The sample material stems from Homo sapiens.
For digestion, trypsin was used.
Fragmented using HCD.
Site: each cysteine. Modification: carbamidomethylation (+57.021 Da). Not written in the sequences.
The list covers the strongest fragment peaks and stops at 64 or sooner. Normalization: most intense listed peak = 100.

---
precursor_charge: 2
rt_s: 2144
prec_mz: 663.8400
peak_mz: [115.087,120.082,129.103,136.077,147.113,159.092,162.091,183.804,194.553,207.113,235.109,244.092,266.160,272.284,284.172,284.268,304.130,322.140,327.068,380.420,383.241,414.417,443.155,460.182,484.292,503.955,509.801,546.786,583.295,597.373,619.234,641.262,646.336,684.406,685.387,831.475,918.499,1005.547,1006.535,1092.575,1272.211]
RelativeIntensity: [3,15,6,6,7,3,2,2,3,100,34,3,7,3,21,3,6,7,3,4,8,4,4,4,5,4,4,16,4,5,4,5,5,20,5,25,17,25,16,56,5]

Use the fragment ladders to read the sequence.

The uncharged mass of the precursor at m/z 663.8400 (2+) is 1325.665 Da.

y series | from C-terminus | start H2O + H+ (19.018):
y1 147.113: +128.095 = K
y2 284.172: +137.059 = H
y3 383.241: +99.069 = V
y4 484.292: +101.051 = T
y5 597.373: +113.081 = L/I
y6 684.406: +87.033 = S
y7 831.475: +147.069 = F
y8 918.499: +87.024 = S
y9 1005.547: +87.048 = S
y10 1092.575: +87.028 = S
From the last y ion up to MH+: 234.10 = a gap (could be A + Y, or F + S, or H + P, in either order)

b series, reading in from the N-terminus, initial value a proton (1.007):
b2 235.109: +234.102 = a gap (could be A + Y, or F + S, or H + P, in either order)
b3 322.140: +87.031 = S

What the steps support is (234.102 Da)SSSFSLTVHK; they leave the rest open. Each L may be isoleucine.

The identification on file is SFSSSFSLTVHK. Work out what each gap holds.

Gap 234.102 -> SF (234.100)
Calculated mass 1325.662 Da; observed 1325.665 Da.

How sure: 99%
Identified fragments: 207.113 a2; 1092.575 y10; 235.109 b2; 831.475 y7; 1005.547 y9; 284.172 y2; 684.406 y6; 918.499 y8; 546.786 y10^2+; 120.082 imm F; 383.241 y3; 147.113 y1; 266.160 y2-18; 322.140 b3; 129.103 y1-18; 304.130 b3-18; 597.373 y5; 484.292 y4